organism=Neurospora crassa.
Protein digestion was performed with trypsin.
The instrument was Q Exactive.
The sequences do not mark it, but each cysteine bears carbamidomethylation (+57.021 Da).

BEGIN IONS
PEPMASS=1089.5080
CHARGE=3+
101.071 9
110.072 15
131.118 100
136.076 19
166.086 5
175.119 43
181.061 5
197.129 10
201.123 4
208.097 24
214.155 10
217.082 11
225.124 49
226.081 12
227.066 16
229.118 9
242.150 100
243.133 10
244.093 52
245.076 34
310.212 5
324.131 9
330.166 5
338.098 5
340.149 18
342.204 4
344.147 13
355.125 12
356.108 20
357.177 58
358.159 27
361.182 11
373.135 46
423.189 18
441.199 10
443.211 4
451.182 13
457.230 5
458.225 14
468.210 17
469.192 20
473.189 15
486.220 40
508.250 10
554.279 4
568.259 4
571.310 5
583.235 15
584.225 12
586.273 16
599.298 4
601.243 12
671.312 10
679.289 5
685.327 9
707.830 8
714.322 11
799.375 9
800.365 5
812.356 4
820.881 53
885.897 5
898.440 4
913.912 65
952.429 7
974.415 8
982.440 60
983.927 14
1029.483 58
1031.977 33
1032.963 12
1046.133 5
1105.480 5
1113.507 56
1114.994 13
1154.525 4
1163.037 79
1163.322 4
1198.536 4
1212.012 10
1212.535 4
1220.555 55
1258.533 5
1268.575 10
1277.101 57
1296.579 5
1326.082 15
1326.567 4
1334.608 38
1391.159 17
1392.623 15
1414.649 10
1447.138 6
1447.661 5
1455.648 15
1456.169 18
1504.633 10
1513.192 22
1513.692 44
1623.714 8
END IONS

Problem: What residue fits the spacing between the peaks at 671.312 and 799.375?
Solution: They sit 128.063 apart, and that matches glutamine (Q) (residue mass 128.059).

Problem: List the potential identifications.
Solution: IQDELDLDVYVHGEPERNDMVQYFGER (confidence 0.99)

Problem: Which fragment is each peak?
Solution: {"immonium Q": 101.071, "immonium H": 110.072, "immonium Y": 136.076, "y1": 175.119, "LD-CO internal": 201.123, "a2": 214.155, "DE-CO internal": 217.082, "b2-NH3": 225.124, "DE-H2O internal": 227.066, "LD internal": 229.118, "b2": 242.150, "EL internal": 243.133, "QD internal": 244.093, "DE internal": 245.076, "HGE internal": 324.131, "b3-NH3": 340.149, "LDL internal": 342.204, "DLD internal": 344.147, "QDE-H2O internal": 355.125, "b3": 357.177, "DEL internal": 358.159, "y3": 361.182, "QDE internal": 373.135, "DLDV internal": 443.211, "LDLD internal": 457.230, "a4": 458.225, "b4-H2O": 468.210, "b4-NH3": 469.192, "DELD internal": 473.189, "b4": 486.220, "y4": 508.250, "a5": 571.310, "b5": 599.298, "y5": 671.312, "y11^2+": 707.830, "b6": 714.322, "y6": 799.375, "y13-NH3^2+": 812.356, "y13^2+": 820.881, "y7": 898.440, "y15^2+": 913.912, "y16^2+": 982.440, "y8": 1029.483, "y17^2+": 1031.977, "y18^2+": 1113.507, "y19-NH3^2+": 1154.525, "y19^2+": 1163.037, "y20^2+": 1220.555, "y10": 1258.533, "y21-NH3^2+": 1268.575, "y21^2+": 1277.101, "y22-NH3^2+": 1326.082, "y22^2+": 1334.608, "y23^2+": 1391.159, "y11": 1414.649, "y24-NH3^2+": 1447.138, "y25^2+": 1513.192, "y25^2+ isotope": 1513.692, "y13-NH3": 1623.714}

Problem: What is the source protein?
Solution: 5-methyltetrahydropteroyltriglutamate--homocysteine S-methyltransferase (met-8, Q1K5P6), residues 481 to 507.

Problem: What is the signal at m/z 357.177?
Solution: The ion observed at m/z 357.177 is b3. It represents the first 3 residues (IQD), charge 1+.

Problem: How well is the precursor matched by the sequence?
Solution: Taking 1089.5068 as the calculated m/z, the error equals +1.1 ppm.